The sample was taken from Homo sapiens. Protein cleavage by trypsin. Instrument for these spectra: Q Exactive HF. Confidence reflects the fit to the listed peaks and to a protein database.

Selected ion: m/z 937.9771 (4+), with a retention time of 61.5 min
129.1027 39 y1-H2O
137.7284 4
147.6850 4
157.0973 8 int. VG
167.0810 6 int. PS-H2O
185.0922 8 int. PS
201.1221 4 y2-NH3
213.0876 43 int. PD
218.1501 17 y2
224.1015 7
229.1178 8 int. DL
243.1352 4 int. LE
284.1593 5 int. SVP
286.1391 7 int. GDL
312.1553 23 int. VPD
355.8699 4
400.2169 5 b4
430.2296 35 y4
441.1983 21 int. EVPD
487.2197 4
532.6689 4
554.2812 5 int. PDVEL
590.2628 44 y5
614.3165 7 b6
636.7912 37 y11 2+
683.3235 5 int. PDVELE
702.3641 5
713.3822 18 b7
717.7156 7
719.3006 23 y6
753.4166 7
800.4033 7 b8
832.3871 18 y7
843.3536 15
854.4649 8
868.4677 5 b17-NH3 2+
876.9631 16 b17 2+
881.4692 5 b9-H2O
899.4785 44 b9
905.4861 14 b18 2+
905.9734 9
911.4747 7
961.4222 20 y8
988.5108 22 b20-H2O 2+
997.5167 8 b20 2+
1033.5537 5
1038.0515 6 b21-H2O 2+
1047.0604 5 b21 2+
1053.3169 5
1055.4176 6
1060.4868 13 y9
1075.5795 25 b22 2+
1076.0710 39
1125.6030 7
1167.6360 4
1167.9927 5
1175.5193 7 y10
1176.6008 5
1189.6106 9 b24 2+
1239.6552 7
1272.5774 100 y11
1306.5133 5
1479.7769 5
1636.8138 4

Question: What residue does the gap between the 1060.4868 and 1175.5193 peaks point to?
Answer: A difference of 115.0325 is observed; it matches aspartate (D), residue mass 115.0269.

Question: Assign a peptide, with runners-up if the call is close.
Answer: VKGDVDVSVPKLEGDLTGPSVGVEVPDVELEC[Carbamidomethyl]PDAK
P(correct): 99%